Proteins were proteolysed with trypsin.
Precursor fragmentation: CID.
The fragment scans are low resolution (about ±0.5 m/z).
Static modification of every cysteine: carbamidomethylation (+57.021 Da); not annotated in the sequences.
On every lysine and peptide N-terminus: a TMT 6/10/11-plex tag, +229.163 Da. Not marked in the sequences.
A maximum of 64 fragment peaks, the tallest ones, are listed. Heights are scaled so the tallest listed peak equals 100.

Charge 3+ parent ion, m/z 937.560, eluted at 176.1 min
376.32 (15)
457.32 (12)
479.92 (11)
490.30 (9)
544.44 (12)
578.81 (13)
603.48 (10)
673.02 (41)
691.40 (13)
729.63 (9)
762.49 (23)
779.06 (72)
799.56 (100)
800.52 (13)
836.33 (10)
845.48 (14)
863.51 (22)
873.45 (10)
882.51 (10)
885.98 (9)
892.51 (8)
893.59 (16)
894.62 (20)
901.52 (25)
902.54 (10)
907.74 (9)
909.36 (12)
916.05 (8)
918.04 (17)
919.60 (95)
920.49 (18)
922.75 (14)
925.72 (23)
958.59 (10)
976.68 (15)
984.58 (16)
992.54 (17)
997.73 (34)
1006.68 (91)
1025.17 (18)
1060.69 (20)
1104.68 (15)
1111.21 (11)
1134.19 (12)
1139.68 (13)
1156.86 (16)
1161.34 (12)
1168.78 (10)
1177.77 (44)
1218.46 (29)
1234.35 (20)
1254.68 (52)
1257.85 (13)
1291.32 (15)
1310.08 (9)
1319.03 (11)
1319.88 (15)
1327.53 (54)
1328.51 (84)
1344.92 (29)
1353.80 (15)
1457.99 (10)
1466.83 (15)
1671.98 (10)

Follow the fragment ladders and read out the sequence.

With m/z 937.560 and charge 3+, the precursor has a neutral mass of 2809.658 Da.

Stepping through the y ions from the C-terminus, beginning from water plus a proton (19.018):
y1 376.32: +357.30 = K(+229.16)
y2 490.30: +113.98 = N
y3 603.48: +113.18 = L/I
y5 799.56: +196.08 = tentatively P + V, order unknown
y6 1156.86: +357.30 = K(+229.16)
y7 1257.85: +100.99 = T
y8 1344.92: +87.07 = S
y9 1457.99: +113.07 = L/I
y11 1671.98: +213.99 = tentatively D + V, or L/I + T, order unknown
Difference between MH+ and the last y ion: 1138.69 = an open gap

The b ions, taken from the N-terminus, build up from a proton (1.007):
b2 457.32: +456.31 = tentatively A + R, or L/I + N, or Q + V, after taking off the terminal +229.16, order unknown
b3 544.44: +87.12 = S
b4 691.40: +146.96 = F
b5 762.49: +71.09 = A
b6 863.51: +101.02 = T
b7 976.68: +113.17 = L/I
b8 1139.68: +163.00 = Y
b9 1254.68: +115.00 = D
b10 1353.80: +99.12 = V
b11 1466.83: +113.03 = L/I

Partial sequence: <gap 456.31>SFATLYDVLSTK<gap 196.08>LNK. I and L are not distinguished.

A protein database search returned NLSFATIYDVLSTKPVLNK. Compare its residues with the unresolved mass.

(tmt)-NL weighs 456.290, for the gap of 456.31.
PV weighs 196.121, for the gap of 196.08.
Peptide mass: 2809.656 Da (calculated).

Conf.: confident
Marked peaks:
- y5, 799.56
- b14^2, 1006.68
- y10^2, 779.06
- b9, 1254.68
- y17^2, 1177.77
- y8^2, 673.02
- b14-H2O^2, 997.73
- y8, 1344.92
- b18^2, 1218.46
- b5, 762.49
- b6, 863.51
- y18^2, 1234.35
- y15^2, 1060.69
- y14^2, 1025.17
- y12^2, 918.04
- y6, 1156.86
- b16^2, 1104.68
- b10, 1353.80
- b11, 1466.83
- y1, 376.32
- b7, 976.68
- b6-H2O, 845.48
- y7, 1257.85
- y5 13C, 800.52
- b4, 691.40
- b8, 1139.68
- y16^2, 1134.19
- b17^2, 1161.34
- b2, 457.32
- b3, 544.44
- y17-H2O^2, 1168.78
- b7-H2O, 958.59
- y11, 1671.98
- y3, 603.48
- y9, 1457.99
- y2, 490.30
- y9^2, 729.63